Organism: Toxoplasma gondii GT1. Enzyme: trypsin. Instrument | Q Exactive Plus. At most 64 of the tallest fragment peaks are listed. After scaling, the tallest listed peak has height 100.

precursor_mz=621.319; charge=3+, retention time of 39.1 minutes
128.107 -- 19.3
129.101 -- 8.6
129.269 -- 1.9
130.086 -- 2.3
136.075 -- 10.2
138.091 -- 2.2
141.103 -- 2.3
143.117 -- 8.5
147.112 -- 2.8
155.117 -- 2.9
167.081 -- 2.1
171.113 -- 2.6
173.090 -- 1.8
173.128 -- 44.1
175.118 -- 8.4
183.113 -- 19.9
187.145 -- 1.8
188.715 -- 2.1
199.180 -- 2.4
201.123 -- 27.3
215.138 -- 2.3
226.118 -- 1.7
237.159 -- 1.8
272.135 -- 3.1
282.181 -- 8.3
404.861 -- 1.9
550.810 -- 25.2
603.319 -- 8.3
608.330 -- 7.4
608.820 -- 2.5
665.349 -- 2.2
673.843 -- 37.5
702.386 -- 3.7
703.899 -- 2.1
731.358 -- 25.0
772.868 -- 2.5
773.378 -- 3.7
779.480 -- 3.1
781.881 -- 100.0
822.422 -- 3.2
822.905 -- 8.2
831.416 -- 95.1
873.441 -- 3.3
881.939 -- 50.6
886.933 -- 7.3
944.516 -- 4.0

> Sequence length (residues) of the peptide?
16 residues.

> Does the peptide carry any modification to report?
The answer is no.

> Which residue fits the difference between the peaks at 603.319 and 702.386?
Peak-to-peak difference 99.067; matches valine (V), residue mass 99.068.

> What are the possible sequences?
VTVTDMDRIEVSNLNR - very strong, 98%

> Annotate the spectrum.
173.128: a2, 175.118: y1, 183.113: b2-H2O, 201.123: b2, 272.135: y2-NH3, 282.181: b3-H2O, 550.810: y9(2+), 603.319: y5, 608.330: y10(2+), 673.843: b12(2+), 702.386: y6, 731.358: y12(2+), 772.868: y13-H2O(2+), 773.378: y13-NH3(2+), 781.881: y13(2+), 822.422: y14-H2O(2+), 822.905: y14-NH3(2+), 881.939: y15(2+), 944.516: y8

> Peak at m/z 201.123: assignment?
The signal at m/z 201.123 corresponds to b2, namely the first 2 residues (VT), charge 1+.

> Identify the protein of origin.
E1 ubiquitin-activating enzyme (TGGT1_290290, S7UQ93), residues 501 to 516.